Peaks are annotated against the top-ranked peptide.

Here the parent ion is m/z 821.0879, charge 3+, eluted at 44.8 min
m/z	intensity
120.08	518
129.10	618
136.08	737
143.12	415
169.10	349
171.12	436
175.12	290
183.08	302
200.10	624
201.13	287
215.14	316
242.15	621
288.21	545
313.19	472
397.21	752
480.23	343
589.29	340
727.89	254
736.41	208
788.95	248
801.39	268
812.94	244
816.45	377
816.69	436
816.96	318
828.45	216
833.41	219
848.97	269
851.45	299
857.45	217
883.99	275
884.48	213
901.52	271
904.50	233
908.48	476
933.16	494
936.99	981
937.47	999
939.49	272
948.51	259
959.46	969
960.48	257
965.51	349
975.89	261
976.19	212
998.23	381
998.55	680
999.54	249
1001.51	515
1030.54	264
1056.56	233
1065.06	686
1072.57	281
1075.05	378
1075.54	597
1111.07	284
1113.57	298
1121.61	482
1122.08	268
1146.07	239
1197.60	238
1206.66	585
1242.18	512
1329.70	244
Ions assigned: y1 at 175.12 | y4 at 589.29 | y7 at 901.52 | y8 at 1030.54 | y11 at 1329.70 | y15++ at 908.48 | y17++ at 1001.51 | y18++ at 1075.05 | y20++ at 1146.07 | b2 at 171.12 | b3 at 242.15 | b4 at 313.19 | b18++ at 936.99 | y7-NH3 at 884.48 | a2 at 143.12 | immonium F at 120.08 | y18++ 13C at 1075.54
Top candidate: VAAAFEGPNFQAEVEALKNH(+15.99)FR
Confidence: tentative
Also possible: none in contention

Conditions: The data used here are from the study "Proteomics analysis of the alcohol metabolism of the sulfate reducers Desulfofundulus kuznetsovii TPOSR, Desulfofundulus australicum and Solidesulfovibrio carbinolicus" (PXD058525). Experimental condition: material: cells; genotype: wild type; treatment: electron donor: methanol; dose: 20 mM; medium: sulfate basal medium with cobalt and vitamin B12; time: mid-exponential phase. Digest: trypsin. Spectra were acquired by HCD fragmentation; the instrument was Orbitrap Exploris 480.